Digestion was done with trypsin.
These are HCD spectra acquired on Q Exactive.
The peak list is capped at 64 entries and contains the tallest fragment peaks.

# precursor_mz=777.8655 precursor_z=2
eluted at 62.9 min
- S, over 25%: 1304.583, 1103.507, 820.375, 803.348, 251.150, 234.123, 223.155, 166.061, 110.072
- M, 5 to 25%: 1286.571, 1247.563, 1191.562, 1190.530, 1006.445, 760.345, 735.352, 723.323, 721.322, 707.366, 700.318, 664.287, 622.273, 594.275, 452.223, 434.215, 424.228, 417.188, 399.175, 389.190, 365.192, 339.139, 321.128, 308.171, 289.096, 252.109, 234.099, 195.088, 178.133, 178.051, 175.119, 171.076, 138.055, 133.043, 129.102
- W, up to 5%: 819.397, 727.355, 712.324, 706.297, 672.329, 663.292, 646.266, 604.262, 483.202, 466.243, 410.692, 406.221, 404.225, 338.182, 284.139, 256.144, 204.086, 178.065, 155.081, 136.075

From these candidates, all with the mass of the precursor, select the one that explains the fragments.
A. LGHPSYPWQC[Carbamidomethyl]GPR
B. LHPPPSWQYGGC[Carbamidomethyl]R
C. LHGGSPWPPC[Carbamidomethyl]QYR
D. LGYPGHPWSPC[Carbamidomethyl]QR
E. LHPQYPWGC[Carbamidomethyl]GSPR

C fits best. Tally of matched b and y ions: 5 for A, 5 for B, 17 for C, 3 for D and 5 for E.

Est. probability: 0.99
Ion assignments:
y6 820.375
b2 251.150
y11 1304.583
y8 1103.507
imm. H 110.072
y6-NH3 803.348
a2 223.155
y5 723.323
b3 308.171
b5 452.223
y10 1247.563
int HG 195.088
int HGGS 339.139
b5-H2O 434.215
y1 175.119
y12²⁺ 721.322
y7 1006.445
y9 1190.530
int C[Carbamidomethyl]Q 289.096
int HGG 252.109
b7 735.352
a5 424.228
y11-H2O 1286.571
b4 365.192
imm. C(cam) 133.043
int PPC[Carbamidomethyl]Q 483.202
y3 466.243
int PW 284.139
int PW-CO 256.144
y2 338.182
y5-NH3 706.297
y6²⁺ 410.692
y12-H2O²⁺ 712.324
imm. Y 136.075
int PPC[Carbamidomethyl]QY 646.266